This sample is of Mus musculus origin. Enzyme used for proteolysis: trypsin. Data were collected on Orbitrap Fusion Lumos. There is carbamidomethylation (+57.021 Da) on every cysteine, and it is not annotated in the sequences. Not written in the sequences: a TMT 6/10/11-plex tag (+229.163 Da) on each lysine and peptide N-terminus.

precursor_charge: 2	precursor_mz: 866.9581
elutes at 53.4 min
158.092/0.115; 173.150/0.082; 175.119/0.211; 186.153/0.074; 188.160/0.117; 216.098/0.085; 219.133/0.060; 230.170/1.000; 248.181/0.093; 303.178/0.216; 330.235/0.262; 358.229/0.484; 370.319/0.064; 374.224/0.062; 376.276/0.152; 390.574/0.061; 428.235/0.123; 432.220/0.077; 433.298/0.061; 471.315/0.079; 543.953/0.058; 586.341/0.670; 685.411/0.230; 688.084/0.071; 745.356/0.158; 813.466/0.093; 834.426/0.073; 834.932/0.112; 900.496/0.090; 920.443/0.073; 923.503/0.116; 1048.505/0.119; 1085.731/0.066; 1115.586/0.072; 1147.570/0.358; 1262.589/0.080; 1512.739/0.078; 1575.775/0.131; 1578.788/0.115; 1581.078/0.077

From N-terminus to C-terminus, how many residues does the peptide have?
It contains 14 residues.

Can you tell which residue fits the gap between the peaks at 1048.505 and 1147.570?
A residue mass of 99.068, that of valine (V), matches the observed gap of 99.065.

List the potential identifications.
QLDVQSSQVSEAGR (99%)

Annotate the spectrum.
ion	m/z
cleaved tag	230.17
b3	586.34
b1	358.23
y11	1147.57
a1	330.24
b4	685.41
y3	303.18
y1	175.12
y10	1048.51
y1-NH3	158.09
b5	813.47
b6	900.50
int QS	216.10
y12	1262.59
b2	471.32
y4	432.22
y9	920.44
b8	1115.59

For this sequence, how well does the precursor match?
Using the theoretical m/z of 866.9550, one obtains an error of +3.6 ppm.

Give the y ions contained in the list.
y1, y3, y4, y9, y10, y11 and y12.

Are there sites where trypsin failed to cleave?
Missed sites: 0.

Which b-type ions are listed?
b1, b2, b3, b4, b5, b6 and b8.